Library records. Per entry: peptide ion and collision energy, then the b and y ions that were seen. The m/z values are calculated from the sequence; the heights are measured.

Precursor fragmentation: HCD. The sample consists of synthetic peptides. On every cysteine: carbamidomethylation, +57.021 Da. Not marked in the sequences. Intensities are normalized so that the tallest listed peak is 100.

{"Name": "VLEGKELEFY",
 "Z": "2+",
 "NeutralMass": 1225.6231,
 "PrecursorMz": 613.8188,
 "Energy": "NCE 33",
 "peaks": [[182.081, 100, "y1"], [213.160, 73, "b2"], [329.150, 66, "y2"], [342.202, 9, "b3"], [527.319, 9, "b5"], [656.361, 22, "b6"], [769.445, 18, "b7"], [828.414, 7, "y6"], [885.435, 35, "y7"], [898.488, 52, "b8"], [1014.478, 59, "y8"], [1045.556, 13, "b9"], [1127.562, 11, "y9"]]}

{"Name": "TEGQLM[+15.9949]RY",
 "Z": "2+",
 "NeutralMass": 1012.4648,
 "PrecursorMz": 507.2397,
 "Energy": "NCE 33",
 "peaks": [[182.081, 18, "y1"], [231.098, 55, "b2"], [288.119, 7, "b3"], [338.182, 17, "y2"], [416.178, 3, "b4"], [485.218, 25, "y3"], [598.302, 38, "y4"], [726.360, 11, "y5"], [783.382, 100, "y6"], [912.424, 8, "y7"]]}

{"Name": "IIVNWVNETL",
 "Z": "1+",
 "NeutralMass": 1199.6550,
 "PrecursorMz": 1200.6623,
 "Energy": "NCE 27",
 "peaks": [[227.175, 13, "b2"], [326.244, 7, "b3"], [440.287, 27, "b4"], [476.235, 10, "y4"], [575.304, 12, "y5"], [626.366, 100, "b5"], [725.434, 53, "b6"], [761.383, 16, "y6"], [839.477, 25, "b7"], [875.426, 13, "y7"], [968.520, 60, "b8"], [974.494, 11, "y8"], [1069.568, 48, "b9"]]}